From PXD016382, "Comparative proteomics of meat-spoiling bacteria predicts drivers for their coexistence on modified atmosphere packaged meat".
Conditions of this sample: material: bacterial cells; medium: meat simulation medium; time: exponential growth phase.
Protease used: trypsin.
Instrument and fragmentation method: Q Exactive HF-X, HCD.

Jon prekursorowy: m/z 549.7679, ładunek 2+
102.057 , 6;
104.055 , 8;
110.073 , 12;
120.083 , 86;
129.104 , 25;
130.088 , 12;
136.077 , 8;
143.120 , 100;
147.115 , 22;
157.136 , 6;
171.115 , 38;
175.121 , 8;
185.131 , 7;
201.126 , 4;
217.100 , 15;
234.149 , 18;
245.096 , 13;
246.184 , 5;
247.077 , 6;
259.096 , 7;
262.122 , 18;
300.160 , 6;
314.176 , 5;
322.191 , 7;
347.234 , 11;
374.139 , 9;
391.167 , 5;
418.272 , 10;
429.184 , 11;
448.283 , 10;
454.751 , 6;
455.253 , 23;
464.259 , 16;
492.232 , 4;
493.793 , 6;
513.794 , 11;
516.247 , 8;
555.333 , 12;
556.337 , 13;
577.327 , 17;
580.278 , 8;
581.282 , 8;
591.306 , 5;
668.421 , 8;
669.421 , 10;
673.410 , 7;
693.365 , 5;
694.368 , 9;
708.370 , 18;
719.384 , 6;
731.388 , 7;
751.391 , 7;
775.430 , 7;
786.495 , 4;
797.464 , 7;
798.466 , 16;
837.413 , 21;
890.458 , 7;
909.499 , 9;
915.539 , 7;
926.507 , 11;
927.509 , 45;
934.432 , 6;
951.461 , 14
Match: FNEMETTVK
Conf.: 0.99
Modified residues: none
Calculated monoisotopic mass: 1097.5063 Da
Mass error: +13.6 ppm
Matched intensity: 35%
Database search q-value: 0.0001
Protein match: ORF6C domain-containing protein (CKN69_00810, A0A5F0N656)
Residues: 93-101
Measured neutral mass: 1097.521 Da
Stretches of unproven order: none
Annotation: imm F 120.083 | y1-H2O 129.104 | y1 147.115 | y7 837.413 | b2 262.122 | y6 708.370 | y5 577.327 | y8 951.461 | b2-NH3 245.096 | y1-NH3 130.088 | y3 347.234 | y4 448.283 | b3-NH3 374.139 | imm M 104.055 | imm E 102.057 | y8-NH3 934.432 | y2 246.184 | b3 391.167